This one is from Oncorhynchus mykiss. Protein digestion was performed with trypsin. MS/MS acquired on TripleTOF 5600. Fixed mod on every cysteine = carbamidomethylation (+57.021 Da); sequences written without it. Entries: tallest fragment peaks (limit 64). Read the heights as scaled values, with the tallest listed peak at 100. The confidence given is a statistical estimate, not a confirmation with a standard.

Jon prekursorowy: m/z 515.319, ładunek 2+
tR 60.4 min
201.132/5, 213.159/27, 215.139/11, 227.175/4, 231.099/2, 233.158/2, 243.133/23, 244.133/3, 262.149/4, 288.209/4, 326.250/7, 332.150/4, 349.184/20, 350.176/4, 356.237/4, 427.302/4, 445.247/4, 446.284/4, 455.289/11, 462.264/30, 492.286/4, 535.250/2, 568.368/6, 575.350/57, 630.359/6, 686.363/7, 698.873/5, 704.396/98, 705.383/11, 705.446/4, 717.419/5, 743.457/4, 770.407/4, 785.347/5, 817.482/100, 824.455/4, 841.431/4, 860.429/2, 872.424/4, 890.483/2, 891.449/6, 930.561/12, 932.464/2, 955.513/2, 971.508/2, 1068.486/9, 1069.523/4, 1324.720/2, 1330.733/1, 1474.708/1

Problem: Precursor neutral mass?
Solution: 1028.623 Da [(m/z − 1.00728) × 2].

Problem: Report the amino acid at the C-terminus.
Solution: R, that is, arginine.

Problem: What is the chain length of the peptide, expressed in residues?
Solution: Residue count: 9.

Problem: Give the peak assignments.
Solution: 262.149 y2 +SR, 349.184 y3 +S, 462.264 y4 +L, 575.350 y5 +I, 704.396 y6 +E, 817.482 y7 +I, 930.561 y8 +L, 213.159 b2 +VL, 455.289 b4 +IE, 568.368 b5 +I, 332.150 y3-NH3, 445.247 y4-NH3, 215.139 int(IE-CO), 227.175 int(LI), 243.133 int(IE)

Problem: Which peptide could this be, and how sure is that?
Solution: VLIEILSSR, 99%

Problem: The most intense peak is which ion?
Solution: m/z 817.482 corresponds to y7, i.e. the last 7 residues (IEILSSR), charge 1+.

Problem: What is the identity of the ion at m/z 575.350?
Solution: For m/z 575.350, the assignment is y5: the last 5 residues (ILSSR), charge 1+.